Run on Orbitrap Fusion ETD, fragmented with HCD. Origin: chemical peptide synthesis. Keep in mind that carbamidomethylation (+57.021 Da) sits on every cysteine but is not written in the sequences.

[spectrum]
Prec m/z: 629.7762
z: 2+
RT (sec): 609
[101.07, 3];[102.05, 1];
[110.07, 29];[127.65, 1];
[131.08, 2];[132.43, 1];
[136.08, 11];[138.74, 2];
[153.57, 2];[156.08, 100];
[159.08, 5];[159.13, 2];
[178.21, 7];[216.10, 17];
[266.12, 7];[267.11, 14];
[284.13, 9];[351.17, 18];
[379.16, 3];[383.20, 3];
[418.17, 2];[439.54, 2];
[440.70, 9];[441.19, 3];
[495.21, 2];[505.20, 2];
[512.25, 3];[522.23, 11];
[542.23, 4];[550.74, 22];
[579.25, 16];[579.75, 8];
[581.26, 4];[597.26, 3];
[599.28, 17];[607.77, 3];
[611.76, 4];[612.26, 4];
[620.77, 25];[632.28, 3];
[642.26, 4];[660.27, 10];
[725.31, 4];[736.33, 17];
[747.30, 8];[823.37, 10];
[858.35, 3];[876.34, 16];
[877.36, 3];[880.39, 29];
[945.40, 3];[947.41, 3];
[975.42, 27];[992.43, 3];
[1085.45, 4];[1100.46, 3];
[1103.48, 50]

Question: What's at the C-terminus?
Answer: The residue is histidine (H).

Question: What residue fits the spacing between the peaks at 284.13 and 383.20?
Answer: Here the gap is 99.07, a match for valine (V) with its residue mass of 99.07.

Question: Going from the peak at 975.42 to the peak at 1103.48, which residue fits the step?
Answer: Between the peaks lies a gap of 128.06, matching glutamine (Q), for which the residue mass is 128.06.

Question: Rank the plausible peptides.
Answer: TGGYGSHSEVQH (confidence 99%)

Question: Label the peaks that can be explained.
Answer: y1 +H at 156.08, y2 +Q at 284.13, y3 +V at 383.20, y4 +E at 512.25, y5 +S at 599.28, y6 +H at 736.33, y7 +S at 823.37, y8 +G at 880.39, y8²⁺ at 440.70, y9²⁺ +Y at 522.23, y10 +G at 1100.46, y10²⁺ at 550.74, y11²⁺ +G at 579.25, b2 +TG at 159.08, b3 +G at 216.10, b4 +Y at 379.16, b7 +GSH at 660.27, b8 +S at 747.30, b9 +E at 876.34, b10 +V at 975.42, b11 +Q at 1103.48, y2-H2O at 266.12, y2-NH3 at 267.11, y4-NH3 at 495.21, y5-H2O at 581.26, y10-NH3²⁺ at 542.23, b5-H2O at 418.17, b6-H2O at 505.20, b7-H2O at 642.26, b9-H2O at 858.35, b11-H2O at 1085.45, a2 at 131.08, a4 at 351.17, a7 at 632.28, parent-H2O²⁺ at 620.77, imm. Q at 101.07, imm. E at 102.05, imm. H at 110.07, imm. Y at 136.08, y11²⁺ M+1 at 579.75, b9 M+1 at 877.36